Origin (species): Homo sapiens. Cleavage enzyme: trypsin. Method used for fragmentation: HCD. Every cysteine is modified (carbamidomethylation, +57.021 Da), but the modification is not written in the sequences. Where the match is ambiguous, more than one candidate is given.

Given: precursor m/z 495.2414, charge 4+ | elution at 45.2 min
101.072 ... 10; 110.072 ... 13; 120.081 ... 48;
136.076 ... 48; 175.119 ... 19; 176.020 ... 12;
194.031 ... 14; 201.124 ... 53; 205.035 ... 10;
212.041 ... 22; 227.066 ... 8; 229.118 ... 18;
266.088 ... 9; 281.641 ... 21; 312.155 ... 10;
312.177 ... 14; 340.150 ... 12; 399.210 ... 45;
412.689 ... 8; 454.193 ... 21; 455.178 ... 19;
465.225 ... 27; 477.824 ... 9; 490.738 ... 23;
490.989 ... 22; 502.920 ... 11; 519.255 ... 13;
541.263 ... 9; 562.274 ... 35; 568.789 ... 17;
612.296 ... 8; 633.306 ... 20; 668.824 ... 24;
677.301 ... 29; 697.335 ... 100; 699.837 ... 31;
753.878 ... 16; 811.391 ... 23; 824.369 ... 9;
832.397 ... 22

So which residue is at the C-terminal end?
Residue: arginine (R).

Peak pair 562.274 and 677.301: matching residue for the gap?
The distance between the peaks is 115.027, which fits the residue mass of aspartate (D), 115.027.

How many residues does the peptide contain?
Residues: 17.

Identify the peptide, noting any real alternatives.
QDIDLGAGREVFDYSHR (0.99)

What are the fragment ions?
101.072 a1; 110.072 imm. H; 120.081 imm. F; 136.076 imm. Y; 175.119 y1; 201.124 internal DI-CO; 227.066 b2-NH3; 229.118 internal DI; 281.641 y4(2+); 312.177 y2; 340.150 b3-NH3; 399.210 y3; 412.689 y6(2+); 454.193 b4-H2O; 455.178 b4-NH3; 465.225 y12(3+); 490.738 p-H2O(4+); 490.989 p-NH3(4+); 502.920 y13(3+); 519.255 b10-H2O(2+); 541.263 y14(3+); 562.274 y4; 568.789 b11-H2O(2+); 633.306 y10(2+); 668.824 y11(2+); 677.301 y5; 697.335 y12(2+); 699.837 b13-H2O(2+); 753.878 y13(2+); 811.391 y14(2+); 824.369 y6

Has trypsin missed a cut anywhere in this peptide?
Yes: after R9 (1 in all).

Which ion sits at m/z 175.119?
Ion y1 is the peak at m/z 175.119: the last residue (R), charge 1+.